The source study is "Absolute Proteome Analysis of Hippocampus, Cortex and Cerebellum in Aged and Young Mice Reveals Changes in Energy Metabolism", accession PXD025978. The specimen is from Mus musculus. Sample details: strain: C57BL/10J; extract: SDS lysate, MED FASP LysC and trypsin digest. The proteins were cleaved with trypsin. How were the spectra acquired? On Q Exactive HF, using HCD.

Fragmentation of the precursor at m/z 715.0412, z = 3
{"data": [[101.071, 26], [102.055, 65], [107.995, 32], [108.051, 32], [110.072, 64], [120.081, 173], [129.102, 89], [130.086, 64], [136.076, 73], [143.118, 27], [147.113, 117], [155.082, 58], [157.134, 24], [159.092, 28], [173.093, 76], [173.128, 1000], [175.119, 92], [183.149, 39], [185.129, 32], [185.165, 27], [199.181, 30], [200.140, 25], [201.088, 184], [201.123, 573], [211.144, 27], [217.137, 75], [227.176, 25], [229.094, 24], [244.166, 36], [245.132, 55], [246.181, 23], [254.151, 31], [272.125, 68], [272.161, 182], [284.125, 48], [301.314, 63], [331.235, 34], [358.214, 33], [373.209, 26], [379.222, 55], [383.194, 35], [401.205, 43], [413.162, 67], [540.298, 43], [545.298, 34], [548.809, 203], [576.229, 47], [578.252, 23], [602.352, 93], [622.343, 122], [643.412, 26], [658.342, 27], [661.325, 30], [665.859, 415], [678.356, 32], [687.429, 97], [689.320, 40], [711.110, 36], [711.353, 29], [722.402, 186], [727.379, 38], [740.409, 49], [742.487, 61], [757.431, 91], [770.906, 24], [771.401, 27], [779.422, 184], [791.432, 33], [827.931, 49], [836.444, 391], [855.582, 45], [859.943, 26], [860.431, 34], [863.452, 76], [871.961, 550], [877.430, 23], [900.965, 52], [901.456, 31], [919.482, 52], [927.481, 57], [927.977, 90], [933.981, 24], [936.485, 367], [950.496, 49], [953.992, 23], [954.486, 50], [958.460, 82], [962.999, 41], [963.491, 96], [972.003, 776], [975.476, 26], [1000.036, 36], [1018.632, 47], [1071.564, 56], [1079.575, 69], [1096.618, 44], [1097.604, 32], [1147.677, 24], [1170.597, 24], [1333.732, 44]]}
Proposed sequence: SLAEANNLSFPLEPLSRER [almost certain, 99%]
Modifications: none | Molecular formula: C93H151N27O31 | Monoisotopic mass: 2142.1069 Da | Cleavages seen: 11 of 18 | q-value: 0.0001 | Protein match: Cyclin-Y (Ccny, Q8BGU5) | Location: 280-298 | Observed mass: 2142.102 Da | Stretches of unproven order: S1-L2, P11-E13, P14-E18
Fragment assignments: 175.119 (y1); 757.431 (y6); 379.222 (y6^2+); 1096.618 (y9); 548.809 (y9^2+); 622.343 (y10^2+); 665.859 (y11^2+); 722.402 (y12^2+); 779.422 (y13^2+); 836.444 (y14^2+); 871.961 (y15^2+); 936.485 (y16^2+); 972.003 (y17^2+); 201.123 (b2); 272.161 (b3); 401.205 (b4); 740.409 (y6-NH3); 1079.575 (y9-NH3); 540.298 (y9-NH3^2+); 770.906 (y13-NH3^2+); 827.931 (y14-NH3^2+); 863.452 (y15-NH3^2+); 927.481 (y16-H2O^2+); 927.977 (y16-NH3^2+); 962.999 (y17-H2O^2+); 963.491 (y17-NH3^2+); 254.151 (b3-H2O); 383.194 (b4-H2O); 173.128 (a2); 244.166 (a3); 373.209 (a4); 157.134 (int. LA-CO); 173.093 (int. AE-CO); 183.149 (int. PL-CO); 185.129 (int. LA); 201.088 (int. AE); 211.144 (int. PL); 229.094 (int. NN); 272.125 (int. AEA); 358.214 (int. FPL); 102.055 (E immonium); 120.081 (F immonium); 771.401 (y13-NH3^2+ iso1)